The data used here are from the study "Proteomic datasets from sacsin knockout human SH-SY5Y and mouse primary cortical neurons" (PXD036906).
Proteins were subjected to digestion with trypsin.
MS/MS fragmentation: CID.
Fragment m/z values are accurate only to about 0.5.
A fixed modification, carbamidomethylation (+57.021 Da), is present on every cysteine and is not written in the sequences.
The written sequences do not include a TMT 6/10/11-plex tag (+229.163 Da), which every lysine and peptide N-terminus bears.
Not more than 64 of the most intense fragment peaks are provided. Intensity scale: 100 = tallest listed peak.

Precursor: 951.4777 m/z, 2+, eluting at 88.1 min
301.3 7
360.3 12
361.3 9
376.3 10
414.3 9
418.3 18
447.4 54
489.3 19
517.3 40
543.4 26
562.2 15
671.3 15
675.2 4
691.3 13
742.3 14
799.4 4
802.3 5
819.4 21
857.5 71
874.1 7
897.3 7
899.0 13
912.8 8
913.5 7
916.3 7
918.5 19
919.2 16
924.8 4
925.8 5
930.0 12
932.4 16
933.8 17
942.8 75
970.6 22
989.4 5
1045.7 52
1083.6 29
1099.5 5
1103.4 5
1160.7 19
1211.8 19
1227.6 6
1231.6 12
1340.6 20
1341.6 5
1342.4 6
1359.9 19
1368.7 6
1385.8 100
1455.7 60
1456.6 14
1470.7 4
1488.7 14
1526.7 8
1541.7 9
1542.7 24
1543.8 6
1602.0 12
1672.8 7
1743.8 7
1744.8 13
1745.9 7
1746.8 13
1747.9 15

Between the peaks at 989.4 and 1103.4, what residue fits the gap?
Here the gap is 114.0, a match for asparagine (N) with its residue mass of 114.0.

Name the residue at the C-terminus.
Residue: arginine (R).

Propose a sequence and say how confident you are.
MGVPNANWQLSDANR
Posterior probability: 0.98
Other candidates: nothing close

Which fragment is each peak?
360.3 y3, 418.3 b2, 489.3 a3, 517.3 b3, 543.4 y9-H2O++, 562.2 y5, 799.4 b6, 913.5 b7, 942.8 p-H2O++, 989.4 y8, 1099.5 b8, 1103.4 y9, 1227.6 b9, 1340.6 b10, 1341.6 b10 13C, 1368.7 y12-NH3, 1385.8 y12, 1541.7 y14, 1542.7 b12, 1543.8 b12 13C

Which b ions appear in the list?
b2, b3, b6, b7, b8, b9, b10 and b12.

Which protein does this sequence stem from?
Phosphatidylinositol-3,5-bisphosphate 3-phosphatase MTMR6 (Mtmr6, Q8VE11), residues 137 to 151.

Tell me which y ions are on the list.
y3, y5, y8, y9, y12 and y14.